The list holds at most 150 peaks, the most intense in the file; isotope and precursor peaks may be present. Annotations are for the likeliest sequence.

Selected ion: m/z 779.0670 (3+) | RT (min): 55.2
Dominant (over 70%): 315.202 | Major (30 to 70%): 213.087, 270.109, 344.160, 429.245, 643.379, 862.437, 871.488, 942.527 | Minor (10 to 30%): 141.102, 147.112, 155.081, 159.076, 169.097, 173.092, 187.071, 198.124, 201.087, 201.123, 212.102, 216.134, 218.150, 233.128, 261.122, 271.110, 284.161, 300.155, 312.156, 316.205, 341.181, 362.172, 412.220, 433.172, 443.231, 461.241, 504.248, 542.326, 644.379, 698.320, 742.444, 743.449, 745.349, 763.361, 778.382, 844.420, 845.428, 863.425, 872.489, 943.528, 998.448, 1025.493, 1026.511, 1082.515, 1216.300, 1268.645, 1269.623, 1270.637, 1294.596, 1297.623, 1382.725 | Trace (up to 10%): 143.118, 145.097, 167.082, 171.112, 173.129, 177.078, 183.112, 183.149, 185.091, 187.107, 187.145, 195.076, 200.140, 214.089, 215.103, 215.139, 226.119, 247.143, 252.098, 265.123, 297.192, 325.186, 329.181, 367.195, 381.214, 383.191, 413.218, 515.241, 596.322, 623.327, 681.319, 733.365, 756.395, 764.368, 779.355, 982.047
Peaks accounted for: 147.11 = y1, 218.15 = y2, 315.20 = y3, 429.25 = y4, 542.33 = y5, 643.38 = y6, 742.44 = y7, 871.49 = y8, 942.53 = y9, 187.07 = b2, 763.36 = b7, 862.44 = b8, 1025.49 = b9, 1082.52 = b10, 1294.60 = b12, 200.14 = y2-H2O, 201.12 = y2-NH3, 297.19 = y3-H2O, 412.22 = y4-NH3, 745.35 = b7-H2O, 844.42 = b8-H2O, 504.25 = b9-H2O++, 159.08 = a2, 270.11 = internal-GPD, 300.16 = internal-VAE, 312.16 = internal-PDV, 325.19 = internal-LNP, 329.18 = internal-TLN, 344.16 = internal-PYT-H2O, 362.17 = internal-PYT, 383.19 = internal-PDVA, 433.17 = internal-YGPD, 461.24 = internal-PYTV, 271.11 = internal-GPD 13C, 316.21 = y3 13C, 644.38 = y6 13C, 743.45 = y7 13C, 764.37 = b7 13C, 845.43 = b8-H2O 13C, 872.49 = y8 13C, 943.53 = y9 13C
Assignment: DASKPYTVYGPDVAEVTLNPAK
Chance of being right: 0.99
PTMs: none; Theoretical neutral mass: 2334.1743 Da; Precursor mass error: +2.1 ppm; Intensity explained: 59%; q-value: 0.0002; Source protein: Elongation factor 1-beta (MMYC01_202552, A0A175W804); Position in protein: 73-94; Organism: Madurella mycetomatis

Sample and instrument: The specimen is from Madurella mycetomatis. Experimental condition: strain: MM55; material: mycelia; treatment: iron limitation; time: 7 days; medium: iron-deplete yeast nitrogen base with glucose and glutamine, pH 6.5; extract: SDS lysate, FASP tryptic digest. The proteins had been digested by trypsin. Instrument and fragmentation method: Q Exactive, HCD.